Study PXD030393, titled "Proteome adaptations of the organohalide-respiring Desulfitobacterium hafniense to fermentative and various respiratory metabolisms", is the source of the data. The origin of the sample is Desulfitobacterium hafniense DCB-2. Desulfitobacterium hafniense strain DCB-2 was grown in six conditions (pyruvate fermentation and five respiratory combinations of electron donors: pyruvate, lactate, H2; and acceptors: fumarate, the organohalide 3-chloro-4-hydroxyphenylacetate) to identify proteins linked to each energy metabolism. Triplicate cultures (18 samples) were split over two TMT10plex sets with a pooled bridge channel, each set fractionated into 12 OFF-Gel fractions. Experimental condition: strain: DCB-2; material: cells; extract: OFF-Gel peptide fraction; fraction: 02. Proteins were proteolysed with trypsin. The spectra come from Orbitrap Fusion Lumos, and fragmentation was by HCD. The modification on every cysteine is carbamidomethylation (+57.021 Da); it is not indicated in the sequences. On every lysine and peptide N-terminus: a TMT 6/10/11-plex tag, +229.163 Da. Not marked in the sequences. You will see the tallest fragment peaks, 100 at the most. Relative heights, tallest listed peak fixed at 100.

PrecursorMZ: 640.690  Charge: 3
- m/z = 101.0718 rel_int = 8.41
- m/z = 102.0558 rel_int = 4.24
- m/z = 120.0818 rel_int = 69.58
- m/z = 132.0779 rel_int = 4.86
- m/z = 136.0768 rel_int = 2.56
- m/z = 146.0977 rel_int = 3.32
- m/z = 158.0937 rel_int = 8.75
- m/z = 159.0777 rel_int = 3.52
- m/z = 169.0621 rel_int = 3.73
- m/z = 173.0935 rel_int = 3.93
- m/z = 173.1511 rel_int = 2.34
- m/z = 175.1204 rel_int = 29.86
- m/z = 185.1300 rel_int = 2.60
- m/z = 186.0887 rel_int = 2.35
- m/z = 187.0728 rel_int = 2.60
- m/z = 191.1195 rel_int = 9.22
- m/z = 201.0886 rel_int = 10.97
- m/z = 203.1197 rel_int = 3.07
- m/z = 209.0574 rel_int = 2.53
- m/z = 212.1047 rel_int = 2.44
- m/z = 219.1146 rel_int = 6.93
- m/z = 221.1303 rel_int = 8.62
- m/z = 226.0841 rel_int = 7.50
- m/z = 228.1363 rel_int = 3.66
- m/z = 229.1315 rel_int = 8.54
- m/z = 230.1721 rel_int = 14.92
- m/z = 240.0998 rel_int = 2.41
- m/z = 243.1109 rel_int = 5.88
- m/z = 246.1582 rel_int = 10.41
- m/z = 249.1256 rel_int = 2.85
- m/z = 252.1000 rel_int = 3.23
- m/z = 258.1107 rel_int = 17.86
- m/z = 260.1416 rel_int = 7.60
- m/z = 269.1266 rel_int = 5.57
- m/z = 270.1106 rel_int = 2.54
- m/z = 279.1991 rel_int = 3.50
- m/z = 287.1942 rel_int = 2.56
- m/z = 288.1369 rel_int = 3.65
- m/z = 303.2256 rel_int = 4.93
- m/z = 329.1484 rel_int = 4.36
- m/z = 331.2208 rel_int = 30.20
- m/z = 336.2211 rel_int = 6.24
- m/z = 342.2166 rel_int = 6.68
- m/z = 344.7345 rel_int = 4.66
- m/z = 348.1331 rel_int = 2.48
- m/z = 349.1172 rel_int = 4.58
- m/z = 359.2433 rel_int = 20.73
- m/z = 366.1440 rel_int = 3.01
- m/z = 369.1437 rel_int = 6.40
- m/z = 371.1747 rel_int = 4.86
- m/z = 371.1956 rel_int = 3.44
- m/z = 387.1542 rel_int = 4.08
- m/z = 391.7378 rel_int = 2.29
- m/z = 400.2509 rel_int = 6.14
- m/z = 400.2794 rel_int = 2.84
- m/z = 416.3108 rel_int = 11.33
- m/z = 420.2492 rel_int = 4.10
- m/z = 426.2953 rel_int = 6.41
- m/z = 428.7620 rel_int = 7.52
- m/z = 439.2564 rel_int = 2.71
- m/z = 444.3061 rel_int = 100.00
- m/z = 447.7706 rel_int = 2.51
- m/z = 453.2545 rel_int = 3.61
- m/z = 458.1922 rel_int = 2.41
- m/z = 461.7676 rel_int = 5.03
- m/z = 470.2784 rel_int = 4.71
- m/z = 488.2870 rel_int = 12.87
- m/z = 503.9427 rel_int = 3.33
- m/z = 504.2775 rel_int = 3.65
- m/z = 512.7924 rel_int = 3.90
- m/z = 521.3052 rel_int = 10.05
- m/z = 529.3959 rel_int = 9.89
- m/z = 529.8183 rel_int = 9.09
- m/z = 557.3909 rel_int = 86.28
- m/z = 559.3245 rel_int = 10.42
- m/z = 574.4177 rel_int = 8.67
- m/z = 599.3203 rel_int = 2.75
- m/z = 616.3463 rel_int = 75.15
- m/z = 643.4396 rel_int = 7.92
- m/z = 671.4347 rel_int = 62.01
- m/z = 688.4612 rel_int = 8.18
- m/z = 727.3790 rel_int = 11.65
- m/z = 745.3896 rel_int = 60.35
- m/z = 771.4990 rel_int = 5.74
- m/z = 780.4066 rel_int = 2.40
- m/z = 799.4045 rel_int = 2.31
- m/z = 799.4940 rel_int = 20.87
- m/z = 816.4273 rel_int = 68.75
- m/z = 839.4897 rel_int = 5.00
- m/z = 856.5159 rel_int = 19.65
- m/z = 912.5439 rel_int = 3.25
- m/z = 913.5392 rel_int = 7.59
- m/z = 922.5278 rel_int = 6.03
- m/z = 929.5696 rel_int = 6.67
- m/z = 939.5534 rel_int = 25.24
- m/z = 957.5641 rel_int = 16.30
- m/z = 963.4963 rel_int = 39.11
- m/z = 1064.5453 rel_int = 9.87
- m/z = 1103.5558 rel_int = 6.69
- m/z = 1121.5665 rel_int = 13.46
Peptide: TLLNQGTFAEGAELAR 99%
Modified residues: only the fixed ones; Share of listed intensity explained: 84%; Cleavages seen: 15 of 15; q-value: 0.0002; Neutral mass: 1919.048 Da
Annotation:
ion	m/z
b2	444.3061
b3	557.3909
y6	616.3463
imm. F	120.0818
y8	816.4273
b4	671.4347
y7	745.3896
y9	963.4963
b1	331.2208
y1	175.1204
b7-H2O	939.5534
b5	799.4940
y3	359.2433
b6	856.5159
int. AEG	258.1107
b7	957.5641
cleaved tag	230.1721
y11	1121.5665
y4	488.2870
y7-H2O	727.3790
a2	416.3108
int. AE	201.0886
y5	559.3245
y2	246.1582
a3	529.3959
y10	1064.5453
int. FA-CO	191.1195
y1-NH3	158.0937
int. TF-CO	221.1303
y2-NH3	229.1315
imm. Q	101.0718
a4	643.4396
int. FA	219.1146
y11-H2O	1103.5558
y3-NH3	342.2166
a7	929.5696
b2-H2O	426.2953
int. NQ	243.1109
a5	771.4990
b6-NH3	839.4897
a1	303.2256
y4-H2O	470.2784
int. AEGA	329.1484
imm. E	102.0558
int. EGAE	387.1542
int. AE-CO	173.0935
int. EG-H2O	169.0621
int. LN	228.1363
int. GT	159.0777
int. GAEL	371.1956
int. TF	249.1256
y6-NH3	599.3203
int. EG	187.0728
int. LA	185.1300
int. AEG-H2O	240.0998
int. QG	186.0887
y8-NH3	799.4045